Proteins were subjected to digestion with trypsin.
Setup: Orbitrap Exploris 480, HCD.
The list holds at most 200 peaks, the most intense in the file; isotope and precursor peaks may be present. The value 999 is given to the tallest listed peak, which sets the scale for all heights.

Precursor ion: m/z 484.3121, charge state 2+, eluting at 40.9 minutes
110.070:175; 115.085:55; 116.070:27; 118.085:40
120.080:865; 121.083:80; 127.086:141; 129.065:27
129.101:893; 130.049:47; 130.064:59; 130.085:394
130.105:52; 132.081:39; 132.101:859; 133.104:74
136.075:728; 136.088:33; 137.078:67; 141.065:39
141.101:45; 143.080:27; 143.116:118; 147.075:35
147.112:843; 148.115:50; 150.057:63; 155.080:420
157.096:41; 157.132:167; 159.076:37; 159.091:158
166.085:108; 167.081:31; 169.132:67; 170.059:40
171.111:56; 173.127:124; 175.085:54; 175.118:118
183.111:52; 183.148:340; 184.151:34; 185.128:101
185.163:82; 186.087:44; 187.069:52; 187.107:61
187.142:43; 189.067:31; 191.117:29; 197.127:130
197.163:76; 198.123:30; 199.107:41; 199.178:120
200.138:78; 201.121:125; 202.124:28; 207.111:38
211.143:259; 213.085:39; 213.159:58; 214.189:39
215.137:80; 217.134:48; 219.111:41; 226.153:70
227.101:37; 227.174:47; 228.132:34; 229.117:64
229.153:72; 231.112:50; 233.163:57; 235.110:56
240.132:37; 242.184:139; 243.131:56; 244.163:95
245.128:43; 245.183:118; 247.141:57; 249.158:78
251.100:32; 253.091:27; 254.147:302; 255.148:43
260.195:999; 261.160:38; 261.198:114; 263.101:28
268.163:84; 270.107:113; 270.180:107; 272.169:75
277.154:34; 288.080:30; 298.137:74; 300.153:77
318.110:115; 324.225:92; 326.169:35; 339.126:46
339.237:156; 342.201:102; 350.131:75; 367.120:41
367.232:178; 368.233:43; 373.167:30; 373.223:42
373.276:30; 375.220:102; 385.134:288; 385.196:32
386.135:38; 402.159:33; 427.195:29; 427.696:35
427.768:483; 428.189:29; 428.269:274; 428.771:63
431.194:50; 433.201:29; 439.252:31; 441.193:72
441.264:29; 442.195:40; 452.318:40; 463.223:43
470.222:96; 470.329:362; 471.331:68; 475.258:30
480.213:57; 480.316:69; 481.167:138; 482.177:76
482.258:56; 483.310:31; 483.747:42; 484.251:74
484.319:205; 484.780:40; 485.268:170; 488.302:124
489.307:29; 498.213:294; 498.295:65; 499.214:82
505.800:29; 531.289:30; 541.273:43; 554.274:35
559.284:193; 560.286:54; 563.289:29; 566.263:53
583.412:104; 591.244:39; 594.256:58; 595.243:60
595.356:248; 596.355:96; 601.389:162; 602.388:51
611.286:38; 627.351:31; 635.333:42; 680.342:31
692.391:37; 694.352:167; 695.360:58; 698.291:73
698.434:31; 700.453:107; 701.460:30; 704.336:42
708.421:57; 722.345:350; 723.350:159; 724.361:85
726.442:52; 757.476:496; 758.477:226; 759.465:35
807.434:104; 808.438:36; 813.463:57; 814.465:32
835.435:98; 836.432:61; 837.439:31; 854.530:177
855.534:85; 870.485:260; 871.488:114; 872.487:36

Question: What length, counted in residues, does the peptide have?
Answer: It has 9 residues.

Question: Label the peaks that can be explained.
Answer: 129.101 y1-H2O | 130.085 y1-NH3 | 147.112 y1 | 148.115 y1 isotope | 183.148 a2 | 184.151 a2 isotope | 211.143 b2 | 242.184 y2-H2O | 254.147 int(PGV) | 255.148 int(PGV) isotope | 260.195 y2 | 261.198 y2 isotope | 268.163 b3 | 270.180 int(GVI) | 339.237 a4 | 342.201 int(ILD) | 367.232 b4 | 368.233 b4 isotope | 375.220 y3 | 427.768 y8^2+ | 428.269 y8^2+ isotope | 428.771 y8^2+ 2nd isotope | 441.264 int(VILD) | 452.318 a5 | 480.316 b5 | 488.302 y4 | 489.307 y4 isotope | 601.389 y5 | 602.388 y5 isotope | 700.453 y6 | 701.460 y6 isotope | 708.421 b7 | 757.476 y7 | 758.477 y7 isotope | 854.530 y8 | 855.534 y8 isotope

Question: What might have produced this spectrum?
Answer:
#1 LPGVILDIK - high

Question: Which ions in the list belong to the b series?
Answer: b2, b3, b4, b5 and b7.

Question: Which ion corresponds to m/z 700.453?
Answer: m/z 700.453, ion y6, the last 6 residues (VILDIK), charge 1+.

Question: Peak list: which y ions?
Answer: y1, y2, y3, y4, y5, y6, y7 and y8.

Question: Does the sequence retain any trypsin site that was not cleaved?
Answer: Zero.